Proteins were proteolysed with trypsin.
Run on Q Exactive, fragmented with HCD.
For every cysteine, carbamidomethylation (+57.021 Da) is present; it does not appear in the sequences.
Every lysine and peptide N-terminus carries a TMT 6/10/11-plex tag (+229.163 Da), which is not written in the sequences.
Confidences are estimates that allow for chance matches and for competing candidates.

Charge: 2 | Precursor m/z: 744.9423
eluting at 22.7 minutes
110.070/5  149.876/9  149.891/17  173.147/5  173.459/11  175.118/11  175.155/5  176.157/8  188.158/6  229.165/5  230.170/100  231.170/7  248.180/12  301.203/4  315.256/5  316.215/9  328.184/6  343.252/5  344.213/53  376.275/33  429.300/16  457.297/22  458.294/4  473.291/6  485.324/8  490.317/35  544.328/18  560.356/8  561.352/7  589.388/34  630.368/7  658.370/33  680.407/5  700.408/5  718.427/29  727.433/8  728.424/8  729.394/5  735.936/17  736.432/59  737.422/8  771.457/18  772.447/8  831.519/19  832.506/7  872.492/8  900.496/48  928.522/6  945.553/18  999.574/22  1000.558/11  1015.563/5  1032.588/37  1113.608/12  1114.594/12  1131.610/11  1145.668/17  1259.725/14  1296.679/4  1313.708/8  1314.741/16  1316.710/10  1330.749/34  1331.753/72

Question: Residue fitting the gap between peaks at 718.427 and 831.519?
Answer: The spacing comes out at 113.092. That corresponds to leucine or isoleucine (L/I), residue mass 113.084.

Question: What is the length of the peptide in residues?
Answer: Its length is 9 residues.

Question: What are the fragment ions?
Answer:
ion	m/z
y1 +K	376.28
y2 +N	490.32
y3 +V	589.39
y4 +E	718.43
y5 +L	831.52
y6 +N	945.55
y7 +S	1032.59
y8 +L	1145.67
b1 +N	344.21
b2 +L	457.30
b3 +S	544.33
b4 +N	658.37
b5 +L	771.46
b6 +E	900.50
b7 +V	999.57
b8 +N	1113.61
y2-17	473.29
y6-17	928.52
y7-17	1015.56
a1	316.22
a2	429.30
precursor-18^2	735.94
precursor-17^2	736.43
intact tag	230.17
intact tag+i	231.17

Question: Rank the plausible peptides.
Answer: NLSNLEVNK, 0.99

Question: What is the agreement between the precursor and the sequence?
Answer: The calculated m/z is 744.9429, so the error is -0.9 ppm.

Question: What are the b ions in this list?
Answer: b1, b2, b3, b4, b5, b6, b7 and b8.